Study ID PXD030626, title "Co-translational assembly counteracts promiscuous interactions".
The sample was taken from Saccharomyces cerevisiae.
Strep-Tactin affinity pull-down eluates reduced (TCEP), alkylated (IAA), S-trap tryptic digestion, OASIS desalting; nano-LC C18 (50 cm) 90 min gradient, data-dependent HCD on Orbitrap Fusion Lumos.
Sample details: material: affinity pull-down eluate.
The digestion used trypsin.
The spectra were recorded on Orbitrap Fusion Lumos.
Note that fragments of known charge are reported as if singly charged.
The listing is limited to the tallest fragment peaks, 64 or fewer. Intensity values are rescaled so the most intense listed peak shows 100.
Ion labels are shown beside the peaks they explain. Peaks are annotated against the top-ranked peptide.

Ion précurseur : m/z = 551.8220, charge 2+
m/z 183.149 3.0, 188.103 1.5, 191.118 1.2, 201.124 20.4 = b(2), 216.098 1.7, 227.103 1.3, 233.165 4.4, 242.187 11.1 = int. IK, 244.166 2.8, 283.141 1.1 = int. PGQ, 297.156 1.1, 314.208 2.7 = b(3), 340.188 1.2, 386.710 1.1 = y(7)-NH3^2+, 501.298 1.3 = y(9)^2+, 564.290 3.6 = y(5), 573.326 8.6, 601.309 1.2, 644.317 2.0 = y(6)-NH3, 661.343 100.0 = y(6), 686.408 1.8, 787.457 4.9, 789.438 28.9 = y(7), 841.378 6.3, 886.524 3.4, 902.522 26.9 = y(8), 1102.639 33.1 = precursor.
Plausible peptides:
#1 TVIKPGQFGR (0.99)
PTMs: none | Formula: C50H83N15O13 | Theoretical neutral mass: 1101.6295 Da | Precursor mass error: -0.0 ppm | Intensity explained: 84% | Organism: Saccharomyces cerevisiae | Termini: one end was not made by the enzyme